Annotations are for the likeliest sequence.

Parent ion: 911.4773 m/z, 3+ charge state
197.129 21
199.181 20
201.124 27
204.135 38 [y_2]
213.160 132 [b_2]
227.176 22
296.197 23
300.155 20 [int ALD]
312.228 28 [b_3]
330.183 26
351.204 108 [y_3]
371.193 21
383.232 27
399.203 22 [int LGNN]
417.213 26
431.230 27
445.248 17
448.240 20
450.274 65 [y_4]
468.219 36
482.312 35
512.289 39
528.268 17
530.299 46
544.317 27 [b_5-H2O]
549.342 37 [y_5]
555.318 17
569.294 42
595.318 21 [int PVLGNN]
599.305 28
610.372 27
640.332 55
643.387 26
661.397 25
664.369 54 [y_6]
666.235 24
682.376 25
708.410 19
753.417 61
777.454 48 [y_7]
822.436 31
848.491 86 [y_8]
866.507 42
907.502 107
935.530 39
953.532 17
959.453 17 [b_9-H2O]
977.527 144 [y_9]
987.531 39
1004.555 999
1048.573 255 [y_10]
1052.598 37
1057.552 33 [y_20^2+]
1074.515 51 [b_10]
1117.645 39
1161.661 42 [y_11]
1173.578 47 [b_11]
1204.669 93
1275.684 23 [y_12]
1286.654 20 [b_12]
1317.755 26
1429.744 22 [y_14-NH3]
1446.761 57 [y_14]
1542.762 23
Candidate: VLVSYGENDPVLGNNLAEALDVVFGK
Confidence: very strong
Monoisotopic mass: 2731.4069 Da
Explained intensity: 38%
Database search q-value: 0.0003
Protein: UPF0182 protein SRIMR7_13485 (SRIMR7_13485, A0ABY3YYN7)
Position in protein: 834-859
Protein's organism: Streptomyces rimosus
Residues the ladder does not order: V1-L2, S4-G6, E7-P10, G13-N14, G25-K26

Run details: Species sampled: Streptomyces rimosus subsp. rimosus. Recorded for this sample: material: cells. Protein digestion was performed with trypsin. Analysis was carried out on Q Exactive HF. Peaks come from MaxQuant's processed lists, in which most multiply charged fragments are given as 1+.